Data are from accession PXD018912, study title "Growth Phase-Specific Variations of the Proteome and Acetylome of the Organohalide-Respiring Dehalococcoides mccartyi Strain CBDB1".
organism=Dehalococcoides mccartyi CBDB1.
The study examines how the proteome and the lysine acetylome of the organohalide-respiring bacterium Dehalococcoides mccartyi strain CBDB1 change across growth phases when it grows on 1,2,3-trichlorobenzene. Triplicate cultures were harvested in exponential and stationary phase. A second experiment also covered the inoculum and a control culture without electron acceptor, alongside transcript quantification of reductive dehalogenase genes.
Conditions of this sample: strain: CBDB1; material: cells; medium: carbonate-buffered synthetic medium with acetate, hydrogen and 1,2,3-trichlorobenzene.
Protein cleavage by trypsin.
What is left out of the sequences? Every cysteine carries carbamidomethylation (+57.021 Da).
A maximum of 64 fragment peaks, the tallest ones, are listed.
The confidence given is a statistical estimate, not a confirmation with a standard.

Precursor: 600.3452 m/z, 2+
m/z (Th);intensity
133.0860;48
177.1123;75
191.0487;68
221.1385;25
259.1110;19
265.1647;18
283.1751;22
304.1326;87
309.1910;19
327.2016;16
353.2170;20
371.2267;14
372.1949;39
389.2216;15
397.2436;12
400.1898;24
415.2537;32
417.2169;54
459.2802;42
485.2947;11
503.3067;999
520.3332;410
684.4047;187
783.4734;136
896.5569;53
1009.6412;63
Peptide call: (carb)-M(ox)LIVPAELVR
Estimated confidence: uncertain
Could also be: none found
Explained peaks: 684.4047: y6, 783.4734: y7, 304.1326: b2, 191.0487: b1, 1009.6412: y9, 417.2169: b3, 896.5569: y8, 353.2170: b3-CH4SO, 389.2216: a3